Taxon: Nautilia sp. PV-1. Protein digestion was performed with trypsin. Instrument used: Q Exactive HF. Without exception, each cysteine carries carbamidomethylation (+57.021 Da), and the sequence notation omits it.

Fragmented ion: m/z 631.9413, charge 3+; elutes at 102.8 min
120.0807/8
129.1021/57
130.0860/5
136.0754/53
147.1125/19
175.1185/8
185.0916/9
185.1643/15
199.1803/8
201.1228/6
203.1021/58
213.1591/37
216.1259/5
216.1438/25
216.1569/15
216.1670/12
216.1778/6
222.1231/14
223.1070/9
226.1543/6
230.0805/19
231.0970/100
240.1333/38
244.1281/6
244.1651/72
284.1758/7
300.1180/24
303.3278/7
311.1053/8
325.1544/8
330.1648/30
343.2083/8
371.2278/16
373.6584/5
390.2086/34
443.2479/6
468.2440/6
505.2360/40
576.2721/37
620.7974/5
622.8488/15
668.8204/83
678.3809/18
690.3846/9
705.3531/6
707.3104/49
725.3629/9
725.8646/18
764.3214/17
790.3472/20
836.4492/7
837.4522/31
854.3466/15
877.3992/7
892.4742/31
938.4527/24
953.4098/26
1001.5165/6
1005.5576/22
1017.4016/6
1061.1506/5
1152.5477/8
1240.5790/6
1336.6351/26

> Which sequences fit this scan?
DKDGFNSIYM[Oxidation]MADSGAR [0.98]

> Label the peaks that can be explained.
120.0807: imm F
136.0754: imm Y
175.1185: y1
244.1281: b2
373.6584: b7-H2O++
390.2086: y4
505.2360: y5
576.2721: y6
707.3104: y7
764.3214: b7
790.3472: y8-CH4SO
854.3466: y8
877.3992: b8
953.4098: y9-CH4SO
1017.4016: y9
Likely interfering peptide: TEVLIPSDVSFKEEGNK [z=3] - y1 147.1125, b2 231.0970, b3 330.1648, b4 443.2479, y8 938.4527, y10 1152.5477, y12 1336.6351